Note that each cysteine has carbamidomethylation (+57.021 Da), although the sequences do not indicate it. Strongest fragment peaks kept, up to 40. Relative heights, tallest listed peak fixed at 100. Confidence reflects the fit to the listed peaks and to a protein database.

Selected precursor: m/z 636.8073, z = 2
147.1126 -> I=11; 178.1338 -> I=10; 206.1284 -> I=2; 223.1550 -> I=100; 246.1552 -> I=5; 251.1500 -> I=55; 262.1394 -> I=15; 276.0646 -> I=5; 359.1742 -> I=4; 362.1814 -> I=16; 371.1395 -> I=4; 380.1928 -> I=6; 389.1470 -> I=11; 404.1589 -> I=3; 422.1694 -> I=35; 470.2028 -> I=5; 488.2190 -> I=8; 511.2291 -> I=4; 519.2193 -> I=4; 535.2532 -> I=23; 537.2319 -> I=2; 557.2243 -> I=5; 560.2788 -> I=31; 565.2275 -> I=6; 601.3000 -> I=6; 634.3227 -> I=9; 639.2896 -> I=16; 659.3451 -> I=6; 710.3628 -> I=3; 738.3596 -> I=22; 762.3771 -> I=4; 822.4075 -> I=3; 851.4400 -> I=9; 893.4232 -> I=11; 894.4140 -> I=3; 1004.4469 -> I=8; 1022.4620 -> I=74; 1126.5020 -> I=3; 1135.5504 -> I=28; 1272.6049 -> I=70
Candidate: HIEMQVLCDK [99%]
PTMs: only the fixed ones
Chemical formula: C53H89N15O17S2
Precursor error: -0.1 ppm
Explained intensity: 87%
Bond coverage: 9 of 9
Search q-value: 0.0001
Protein: Propionyl-CoA carboxylase alpha chain, mitochondrial (pcca-1, Q19842)
Taxon: Caenorhabditis elegans
Residues whose order the peaks leave open: none
Fragment assignments:
147.1126  y1
223.1550  a2
251.1500  b2
262.1394  y2
276.0646  internal-CD
359.1742  internal-MQV
362.1814  b3-H2O
371.1395  internal-EMQ-H2O
380.1928  b3
389.1470  internal-EMQ
404.1589  y3-H2O
422.1694  y3
488.2190  internal-EMQV
511.2291  b4
535.2532  y4
634.3227  y5
639.2896  b5
710.3628  a6
738.3596  b6
762.3771  y6
851.4400  b7
893.4232  y7
1004.4469  y8-H2O
1022.4620  y8
1126.5020  b9
1135.5504  y9
1272.6049  precursor

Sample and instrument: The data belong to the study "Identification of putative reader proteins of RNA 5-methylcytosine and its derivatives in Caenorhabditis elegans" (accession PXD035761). Sample species: Caenorhabditis elegans. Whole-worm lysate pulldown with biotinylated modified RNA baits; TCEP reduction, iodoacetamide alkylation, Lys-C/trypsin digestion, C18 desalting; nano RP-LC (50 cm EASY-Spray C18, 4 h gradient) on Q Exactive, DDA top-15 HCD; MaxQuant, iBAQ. Sample details: material: whole worm lysate, RNA bait pulldown; time: gravid adult; medium: NGM plates with E. coli HB101. The protein sample was treated with trypsin for digestion. MS instrument: Q Exactive. The peak lists were processed by MaxQuant, which moves fragments of known charge to their 1+ m/z.